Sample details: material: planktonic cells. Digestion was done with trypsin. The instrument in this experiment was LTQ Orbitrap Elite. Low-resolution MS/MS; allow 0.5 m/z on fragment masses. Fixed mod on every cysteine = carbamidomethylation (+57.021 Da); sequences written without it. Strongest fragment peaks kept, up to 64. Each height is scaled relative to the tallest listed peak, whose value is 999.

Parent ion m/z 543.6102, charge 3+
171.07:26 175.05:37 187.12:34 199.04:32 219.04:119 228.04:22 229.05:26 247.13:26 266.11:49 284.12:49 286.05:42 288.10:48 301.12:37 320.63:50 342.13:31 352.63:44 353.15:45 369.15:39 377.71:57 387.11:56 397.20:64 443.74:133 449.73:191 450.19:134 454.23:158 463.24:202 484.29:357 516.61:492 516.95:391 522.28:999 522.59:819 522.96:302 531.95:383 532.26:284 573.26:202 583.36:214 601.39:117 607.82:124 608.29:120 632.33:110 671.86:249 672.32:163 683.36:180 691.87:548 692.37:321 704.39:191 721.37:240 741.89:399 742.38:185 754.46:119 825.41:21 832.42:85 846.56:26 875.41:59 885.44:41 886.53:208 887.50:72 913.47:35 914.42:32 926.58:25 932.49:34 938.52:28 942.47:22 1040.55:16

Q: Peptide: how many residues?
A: The peptide has 15 residues.

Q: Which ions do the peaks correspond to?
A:
* 219.04 = a2
* 229.05 = b2-H2O
* 247.13 = b2
* 266.11 = y2-H2O
* 284.12 = y2
* 352.63 = b6^2+
* 377.71 = y7^2+
* 397.20 = y3
* 454.23 = y9-H2O^2+
* 463.24 = y9^2+
* 484.29 = y4
* 573.26 = b11^2+
* 583.36 = y5
* 607.82 = b12-H2O^2+
* 691.87 = y13^2+
* 704.39 = b6
* 741.89 = b14^2+ or y14^2+
* 754.46 = y7
* 875.41 = b8
* 932.49 = b9
* 1040.55 = y10

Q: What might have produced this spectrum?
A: M[Oxidation]VSRVDGNGNVSIHK
ID confidence: confident, 99%

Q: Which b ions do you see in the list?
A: b2, b6, b8, b9 and b11.

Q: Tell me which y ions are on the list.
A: y2, y3, y4, y5, y7, y9, y10 and y13.